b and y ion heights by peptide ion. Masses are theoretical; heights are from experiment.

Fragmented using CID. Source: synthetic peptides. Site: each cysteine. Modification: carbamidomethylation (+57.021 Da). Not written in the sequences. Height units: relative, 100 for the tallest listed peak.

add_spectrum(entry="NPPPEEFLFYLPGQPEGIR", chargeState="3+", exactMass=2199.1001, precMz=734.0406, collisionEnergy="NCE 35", productMz=np.array([853.453, 427.230, 1234.578, 571.320, 1071.515, 1347.662, 483.772, 756.400, 924.446, 966.537, 638.838, 699.378, 565.304, 664.294, 897.957, 345.224, 695.380, 811.362]), RelativeIntensity=np.array([100, 42, 25, 21, 19, 19, 9, 5, 5, 5, 4, 4, 3, 2, 2, 1, 1, 1]), assignment=["y8", "y8++", "b10", "y5", "b9", "b11", "y9++", "y7", "b8", "y9", "y11++", "y6", "y10++", "b6", "y15++", "y3", "y12++", "b7"])

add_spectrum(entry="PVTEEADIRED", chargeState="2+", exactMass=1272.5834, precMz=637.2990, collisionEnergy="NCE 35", productMz=np.array([1077.469, 532.273, 742.325, 718.337, 847.379, 419.188, 570.780, 647.299, 976.422, 556.261, 506.259, 627.298, 427.219, 855.409, 1011.511, 298.176, 197.128, 539.238, 1176.538, 359.672, 263.087, 588.773]), RelativeIntensity=np.array([100, 76, 47, 35, 35, 30, 27, 25, 21, 19, 13, 13, 12, 12, 10, 9, 8, 5, 5, 3, 2, 2]), assignment=["y9", "y4", "b7", "y6", "y7", "y3", "b10++", "y5", "y8", "b5", "b9++", "b6", "b4", "b8", "b9", "b3", "b2", "y9++", "y10", "y6++", "y2", "y10++"])

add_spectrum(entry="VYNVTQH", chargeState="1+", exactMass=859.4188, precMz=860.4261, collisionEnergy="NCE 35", productMz=np.array([705.357, 385.183, 377.182, 598.294, 476.250, 577.298, 484.251, 761.358, 284.135, 263.139]), RelativeIntensity=np.array([100, 57, 50, 43, 39, 29, 17, 13, 8, 3]), assignment=["b6", "y3", "b3", "y5", "b4", "b5", "y4", "y6", "y2", "b2"])

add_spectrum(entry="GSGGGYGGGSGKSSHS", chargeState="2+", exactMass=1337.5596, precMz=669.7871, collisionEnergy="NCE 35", productMz=np.array([860.386, 617.266, 597.760, 461.704, 803.364, 602.289, 569.250, 746.343, 417.173, 1096.465, 641.276, 1023.449, 540.739, 922.401, 430.696, 479.188, 689.321, 1009.433, 243.109, 512.228, 545.268, 593.231, 737.285, 330.141, 536.210, 1080.470, 316.125, 650.253]), RelativeIntensity=np.array([100, 96, 68, 40, 28, 26, 20, 20, 16, 16, 14, 14, 12, 12, 10, 10, 10, 10, 8, 8, 8, 8, 8, 6, 6, 6, 4, 4]), assignment=["y10", "b15++", "y14++", "b12++", "y9", "y6", "y13++", "y8", "y4", "b14", "y15++", "y11", "y12++", "b12", "y10++", "b6", "y7", "b13", "y2", "y11++", "y5", "b8", "b10", "y3", "b7", "y12", "b5", "b9"])